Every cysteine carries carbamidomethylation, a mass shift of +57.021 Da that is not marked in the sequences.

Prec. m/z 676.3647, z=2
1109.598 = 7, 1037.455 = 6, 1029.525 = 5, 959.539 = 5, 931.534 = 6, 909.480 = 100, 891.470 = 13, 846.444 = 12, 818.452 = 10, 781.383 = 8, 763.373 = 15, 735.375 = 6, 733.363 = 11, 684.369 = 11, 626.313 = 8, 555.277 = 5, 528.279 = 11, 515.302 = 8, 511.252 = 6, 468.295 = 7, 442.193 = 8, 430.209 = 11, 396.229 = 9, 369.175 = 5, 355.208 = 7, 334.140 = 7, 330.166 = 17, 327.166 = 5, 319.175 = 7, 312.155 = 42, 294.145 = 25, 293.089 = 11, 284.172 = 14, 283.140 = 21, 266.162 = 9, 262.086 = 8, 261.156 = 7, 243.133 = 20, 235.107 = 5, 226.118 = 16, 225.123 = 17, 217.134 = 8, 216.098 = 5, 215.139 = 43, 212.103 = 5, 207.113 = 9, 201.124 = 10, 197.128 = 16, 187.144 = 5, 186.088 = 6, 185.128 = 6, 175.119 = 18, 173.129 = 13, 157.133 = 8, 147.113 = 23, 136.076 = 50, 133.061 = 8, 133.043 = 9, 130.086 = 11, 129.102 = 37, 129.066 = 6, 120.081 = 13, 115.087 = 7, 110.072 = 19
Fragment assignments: 147.113 = y1 +K | 284.172 = y2 +H | 355.208 = y3 +A | 468.295 = y4 +L | 684.369 = y6 +TD | 909.480 = y8 +PQ | 1109.598 = y10 +SL | 243.133 = b2 +EL | 330.166 = b3 +S | 129.102 = y1-18 | 130.086 = y1-17 | 266.162 = y2-18 | 891.470 = y8-18 | 225.123 = b2-18 | 312.155 = b3-18 | 215.139 = a2 | 157.133 = int LA-28 | 173.129 = int LS-28 | 185.128 = int LA | 201.124 = int LS | 226.118 = int PQ | 327.166 = int PQT | 442.193 = int PQTD | 555.277 = int PQTDL | 626.313 = int PQTDLA | 110.072 = imm H
Candidates, best first: {"ELSLPQTDLAHK": 0.99}
Chemical formula: C59H98N16O20
Mass error: +0.4 ppm
Explained intensity: 55%
Cleavages seen: 8 of 11
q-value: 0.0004
Observed mass: 1350.715 Da

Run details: The study's record names Spodoptera frugiperda and Trichoplusia ni. Experimental condition: strain: Sf21; material: cells; extract: tryptic peptides, high pH reversed-phase prefractionated; method: MaxQuant Andromeda peak list, HCD FTMS. Proteins were digested with trypsin. Charge deconvolution was applied to those fragments whose charge was readable.